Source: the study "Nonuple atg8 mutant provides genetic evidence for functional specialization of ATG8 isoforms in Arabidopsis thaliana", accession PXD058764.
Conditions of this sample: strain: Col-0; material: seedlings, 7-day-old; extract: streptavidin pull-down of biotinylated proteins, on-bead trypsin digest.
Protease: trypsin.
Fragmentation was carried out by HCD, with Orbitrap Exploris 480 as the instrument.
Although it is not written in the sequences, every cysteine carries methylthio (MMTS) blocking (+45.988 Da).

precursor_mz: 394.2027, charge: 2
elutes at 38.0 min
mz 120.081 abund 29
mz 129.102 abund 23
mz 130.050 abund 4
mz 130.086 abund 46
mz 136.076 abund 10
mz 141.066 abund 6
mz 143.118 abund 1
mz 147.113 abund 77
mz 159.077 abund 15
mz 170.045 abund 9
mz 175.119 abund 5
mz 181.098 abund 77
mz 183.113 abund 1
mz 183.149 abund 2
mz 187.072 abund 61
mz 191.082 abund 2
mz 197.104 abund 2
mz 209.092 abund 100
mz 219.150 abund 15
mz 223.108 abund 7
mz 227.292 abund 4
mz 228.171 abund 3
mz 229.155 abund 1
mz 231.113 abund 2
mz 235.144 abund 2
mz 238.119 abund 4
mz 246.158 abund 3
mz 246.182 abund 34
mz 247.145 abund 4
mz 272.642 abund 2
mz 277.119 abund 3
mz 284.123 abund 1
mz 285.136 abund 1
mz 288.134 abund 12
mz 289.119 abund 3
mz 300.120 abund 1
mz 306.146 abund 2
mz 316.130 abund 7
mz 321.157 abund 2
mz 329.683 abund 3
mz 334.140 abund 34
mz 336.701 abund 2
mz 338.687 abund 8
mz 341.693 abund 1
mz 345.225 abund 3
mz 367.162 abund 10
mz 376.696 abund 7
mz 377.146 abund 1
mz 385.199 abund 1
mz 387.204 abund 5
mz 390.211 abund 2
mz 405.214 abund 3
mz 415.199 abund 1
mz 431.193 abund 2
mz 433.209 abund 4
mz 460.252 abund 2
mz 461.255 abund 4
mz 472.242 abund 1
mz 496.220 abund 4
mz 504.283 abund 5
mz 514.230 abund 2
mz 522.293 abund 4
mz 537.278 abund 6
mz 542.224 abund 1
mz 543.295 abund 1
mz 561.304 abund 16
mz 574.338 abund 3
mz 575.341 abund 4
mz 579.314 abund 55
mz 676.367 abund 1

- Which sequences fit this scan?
    [-18.0106]-EPGEFVK: strong, 90%

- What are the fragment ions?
  209.092 (b2); 181.098 (a2); 147.113 (y1); 187.072 (internal-GE); 579.314 (y5); 130.086 (y1-NH3); 334.140 (internal-GEF); 246.182 (y2); 120.081 (F immonium); 129.102 (y1-H2O); 561.304 (y5-H2O); 219.150 (internal-FV-CO); 159.077 (internal-GE-CO); 338.687 (y6(2+)); 316.130 (internal-GEF-H2O); 504.283 (y4-H2O); 522.293 (y4); 247.145 (internal-FV); 238.119 (a3); 433.209 (internal-GEFV); 277.119 (internal-EF); 228.171 (y2-H2O); 329.683 (y6-H2O(2+)); 191.082 (b2-H2O); 431.193 (internal-PGEF); 514.230 (a5); 542.224 (b5); 385.199 (parent-H2O(2+)); 284.123 (internal-PGE); 377.146 (b4-H2O); 229.155 (y2-NH3); 676.367 (y6)

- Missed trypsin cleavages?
  None.